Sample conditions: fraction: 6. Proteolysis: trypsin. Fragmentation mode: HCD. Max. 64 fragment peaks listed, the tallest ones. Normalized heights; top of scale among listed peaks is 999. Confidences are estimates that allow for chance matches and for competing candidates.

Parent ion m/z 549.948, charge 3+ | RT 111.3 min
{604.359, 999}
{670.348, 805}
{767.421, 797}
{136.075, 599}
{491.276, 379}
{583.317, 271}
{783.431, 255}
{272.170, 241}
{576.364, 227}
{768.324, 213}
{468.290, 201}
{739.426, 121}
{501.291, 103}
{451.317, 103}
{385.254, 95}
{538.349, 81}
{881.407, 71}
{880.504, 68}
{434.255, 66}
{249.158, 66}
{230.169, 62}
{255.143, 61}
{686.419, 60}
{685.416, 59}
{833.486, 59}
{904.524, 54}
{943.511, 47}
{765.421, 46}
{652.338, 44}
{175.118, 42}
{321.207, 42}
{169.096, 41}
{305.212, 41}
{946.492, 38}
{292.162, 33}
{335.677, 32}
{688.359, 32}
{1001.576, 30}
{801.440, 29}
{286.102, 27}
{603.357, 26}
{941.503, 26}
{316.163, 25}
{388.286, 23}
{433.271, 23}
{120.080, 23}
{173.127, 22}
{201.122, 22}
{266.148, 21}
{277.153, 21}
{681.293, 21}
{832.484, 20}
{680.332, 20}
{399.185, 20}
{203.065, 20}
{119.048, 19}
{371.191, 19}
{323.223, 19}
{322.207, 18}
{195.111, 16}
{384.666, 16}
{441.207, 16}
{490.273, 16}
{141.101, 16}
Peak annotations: {"b3": 604.36, "y6-H3PO4": 670.35, "b4": 767.42, "immonium Y": 136.08, "b2": 491.28, "y5-H3PO4": 583.32, "y7-H3PO4": 783.43, "y2": 272.17, "a3": 576.36, "y6": 768.32, "y4-H3PO4": 468.29, "a4": 739.43, "y3": 385.25, "y7": 881.41, "b5": 880.50, "b1": 434.26, "int(LY-CO)": 249.16, "y2-NH3": 255.14, "y1": 175.12, "intact tag": 305.21, "y8-H3PO4": 946.49, "y5-H3PO4^2": 292.16, "y6-H3PO4^2": 335.68, "int(LS-CO)": 173.13, "int(LS)": 201.12, "int(LY)": 277.15, "y5": 681.29, "int(SD)": 203.07, "y6^2": 384.67, "y7^2": 441.21}
Sequences that fit:
#1 (tmtpro)-EGLYLSDT(ph)LPR	0.99
Formula: C64[13C]7H116N15[15N]2O25P; Theoretical neutral mass: 1646.8241 Da; Bond coverage: 9 of 10; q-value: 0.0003